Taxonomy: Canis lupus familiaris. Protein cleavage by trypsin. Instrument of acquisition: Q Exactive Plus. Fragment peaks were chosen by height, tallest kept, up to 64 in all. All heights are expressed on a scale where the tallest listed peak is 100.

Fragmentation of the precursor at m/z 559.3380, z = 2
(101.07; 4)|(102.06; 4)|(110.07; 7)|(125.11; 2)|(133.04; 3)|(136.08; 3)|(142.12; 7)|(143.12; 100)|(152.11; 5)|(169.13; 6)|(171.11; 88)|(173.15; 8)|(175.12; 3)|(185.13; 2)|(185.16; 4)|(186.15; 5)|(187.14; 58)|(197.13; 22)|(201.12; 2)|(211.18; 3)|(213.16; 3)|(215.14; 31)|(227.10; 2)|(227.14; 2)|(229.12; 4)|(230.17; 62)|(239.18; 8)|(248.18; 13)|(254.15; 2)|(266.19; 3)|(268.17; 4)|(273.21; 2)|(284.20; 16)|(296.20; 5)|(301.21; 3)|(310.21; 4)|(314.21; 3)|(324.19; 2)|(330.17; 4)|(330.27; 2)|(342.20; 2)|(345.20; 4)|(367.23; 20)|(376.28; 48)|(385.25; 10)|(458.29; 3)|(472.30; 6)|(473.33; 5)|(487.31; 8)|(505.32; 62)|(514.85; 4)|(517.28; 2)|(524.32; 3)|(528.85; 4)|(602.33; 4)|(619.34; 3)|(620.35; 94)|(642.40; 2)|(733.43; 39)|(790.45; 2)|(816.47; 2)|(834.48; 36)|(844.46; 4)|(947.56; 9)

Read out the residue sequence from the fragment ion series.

With a charge of 2+, the precursor at m/z 559.3380 amounts to 1116.661 Da as a neutral molecule.

The y ladder begins at 19.018 (water plus a proton) and is read from the C-terminus:
y1 376.28: +357.26 = K(+229.16)
y2 505.32: +129.04 = E
y3 620.35: +115.03 = D
y4 733.43: +113.08 = L/I
y5 834.48: +101.05 = T
y6 947.56: +113.08 = L/I
What is left from the last y ion to MH+: 170.11 = a gap, perhaps A + V, or G + L/I

b-ion series, N-terminus onward, starting at 1.007 (a proton):
b2 171.11: +170.10 = a gap, perhaps A + V, or G + L/I
b3 284.20: +113.09 = L/I
b4 385.25: +101.05 = T

Partial sequence: <gap 170.10>LTLDEK(+229.16). Read L as L or I.

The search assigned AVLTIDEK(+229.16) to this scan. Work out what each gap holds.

The gap of 170.10 is AV, calculated 170.106.
Calculated mass 1116.659 Da; observed 1116.661 Da.

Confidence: high
Labelled peaks:
mz,ion
102.06,Imm-E
143.12,a2
171.11,b2
185.16,internal VL-28
187.14,internal LT-28
197.13,internal LT-18
201.12,internal ID-28
213.16,internal VL
215.14,internal LT
229.12,internal ID
230.17,intact tag
266.19,b3-18
284.20,b3
296.20,internal VLT-18
314.21,internal VLT
330.17,internal TID
367.23,b4-18
376.28,y1
385.25,b4
487.31,y2-18
505.32,y2
602.33,y3-18
620.35,y3
733.43,y4
816.47,y5-18
834.48,y5
947.56,y6